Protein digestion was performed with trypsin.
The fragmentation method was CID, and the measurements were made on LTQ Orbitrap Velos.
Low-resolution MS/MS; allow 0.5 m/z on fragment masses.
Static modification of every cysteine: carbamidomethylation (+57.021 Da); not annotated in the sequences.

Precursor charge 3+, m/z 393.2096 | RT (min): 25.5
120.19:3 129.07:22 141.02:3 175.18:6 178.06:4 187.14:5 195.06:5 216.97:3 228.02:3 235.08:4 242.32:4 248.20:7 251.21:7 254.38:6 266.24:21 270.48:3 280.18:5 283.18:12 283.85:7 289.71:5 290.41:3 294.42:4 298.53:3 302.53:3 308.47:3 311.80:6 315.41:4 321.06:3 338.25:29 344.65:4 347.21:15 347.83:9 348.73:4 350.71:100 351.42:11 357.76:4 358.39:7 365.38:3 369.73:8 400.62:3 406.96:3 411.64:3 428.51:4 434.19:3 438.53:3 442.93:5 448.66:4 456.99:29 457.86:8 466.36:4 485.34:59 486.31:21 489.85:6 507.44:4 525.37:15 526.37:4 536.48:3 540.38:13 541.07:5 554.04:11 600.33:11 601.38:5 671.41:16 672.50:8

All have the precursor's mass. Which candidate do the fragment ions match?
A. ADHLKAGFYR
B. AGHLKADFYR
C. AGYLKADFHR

Pick B, AGHLKADFYR. Per candidate, the matched b and y ions number 7 for A, 15 for B and 7 for C.

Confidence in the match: 0.99
Peak annotations: 350.71 -> y8^3; 485.34 -> y3; 456.99 -> y7^2; 338.25 -> y2; 129.07 -> b2; 266.24 -> b3; 486.31 -> y3+i; 671.41 -> y5; 347.21 -> b7^2; 525.37 -> y8^2; 600.33 -> y4; 554.04 -> y9^2; 369.73 -> y9^3; 672.50 -> y5+i; 248.20 -> b3-H2O; 175.18 -> y1; 601.38 -> y4+i; 507.44 -> b5; 120.19 -> immonium F